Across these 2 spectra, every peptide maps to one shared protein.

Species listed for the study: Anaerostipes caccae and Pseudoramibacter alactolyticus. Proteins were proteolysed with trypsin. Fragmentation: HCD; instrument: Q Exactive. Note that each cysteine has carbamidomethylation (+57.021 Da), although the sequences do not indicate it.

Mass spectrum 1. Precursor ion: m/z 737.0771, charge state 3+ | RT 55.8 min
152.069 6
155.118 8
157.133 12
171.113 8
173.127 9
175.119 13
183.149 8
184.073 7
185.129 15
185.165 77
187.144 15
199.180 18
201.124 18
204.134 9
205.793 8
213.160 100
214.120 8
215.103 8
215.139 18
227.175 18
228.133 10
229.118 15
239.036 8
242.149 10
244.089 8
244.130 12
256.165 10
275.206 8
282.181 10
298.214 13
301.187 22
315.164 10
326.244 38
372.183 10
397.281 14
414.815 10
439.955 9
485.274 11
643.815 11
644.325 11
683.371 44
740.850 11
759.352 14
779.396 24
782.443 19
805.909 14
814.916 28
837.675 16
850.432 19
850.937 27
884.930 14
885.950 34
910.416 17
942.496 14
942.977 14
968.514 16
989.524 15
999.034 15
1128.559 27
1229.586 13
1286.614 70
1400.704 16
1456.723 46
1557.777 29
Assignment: LVLLAAATGLGTCWVGSTYKK (99%)
Explained peaks: [(157.133, "internal LA-CO"), (171.113, "internal GL"), (185.129, "internal LA"), (185.165, "a2"), (199.180, "internal LL-CO"), (213.160, "b2"), (214.120, "internal AAA"), (227.175, "internal LL"), (228.133, "internal GLG"), (244.130, "internal AAT"), (256.165, "internal LAA"), (275.206, "y2"), (298.214, "internal LLA"), (315.164, "internal AAAT"), (326.244, "b3"), (397.281, "internal VLLA"), (643.815, "y11 2+"), (683.371, "y6"), (779.396, "y14 2+"), (782.443, "y7"), (805.909, "y15-H2O 2+"), (814.916, "y15 2+"), (850.432, "y16 2+"), (850.937, "y16 2+ isotope"), (885.950, "y17 2+"), (942.496, "y18 2+"), (968.514, "y8"), (999.034, "y19 2+"), (1128.559, "y9"), (1229.586, "y10"), (1286.614, "y11"), (1456.723, "y13"), (1557.777, "y14")]

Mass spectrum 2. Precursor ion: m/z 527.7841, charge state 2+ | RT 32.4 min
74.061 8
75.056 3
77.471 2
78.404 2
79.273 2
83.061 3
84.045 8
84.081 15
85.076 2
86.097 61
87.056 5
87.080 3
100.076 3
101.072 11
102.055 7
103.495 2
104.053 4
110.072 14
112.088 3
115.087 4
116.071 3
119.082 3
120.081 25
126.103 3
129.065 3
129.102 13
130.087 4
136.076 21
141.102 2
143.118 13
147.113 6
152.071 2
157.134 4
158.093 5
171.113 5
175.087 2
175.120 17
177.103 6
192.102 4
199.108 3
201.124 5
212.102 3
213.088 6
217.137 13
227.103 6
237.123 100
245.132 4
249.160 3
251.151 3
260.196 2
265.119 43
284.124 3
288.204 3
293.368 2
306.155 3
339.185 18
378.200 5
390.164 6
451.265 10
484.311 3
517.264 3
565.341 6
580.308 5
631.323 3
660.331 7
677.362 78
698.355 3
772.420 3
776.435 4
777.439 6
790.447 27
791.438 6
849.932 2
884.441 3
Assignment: TYLPEYIR (99%)
Explained peaks: [(74.061, "a1"), (84.045, "imm(E-H2O)"), (86.097, "imm(L/I)"), (102.055, "imm(E)"), (112.088, "imm(R-NH3)"), (136.076, "imm(Y)"), (158.093, "y1-NH3"), (175.120, "y1"), (199.108, "internal PE-CO"), (227.103, "internal PE"), (237.123, "a2"), (265.119, "b2"), (288.204, "y2"), (339.185, "y5 2+"), (378.200, "b3"), (390.164, "internal PEY"), (451.265, "y3"), (580.308, "y4"), (660.331, "y5-NH3"), (677.362, "y5"), (790.447, "y6")]

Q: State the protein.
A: Putative nitroreductase TM1586 domain-containing protein (ANACAC_02464, B0MFC9, Anaerostipes caccae).

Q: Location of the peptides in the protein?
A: TYLPEYIR (15-22), LVLLAAATGLGTCWVGSTYKK (92-112).

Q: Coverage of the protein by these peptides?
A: 12% of the protein: 29 of 240 residues.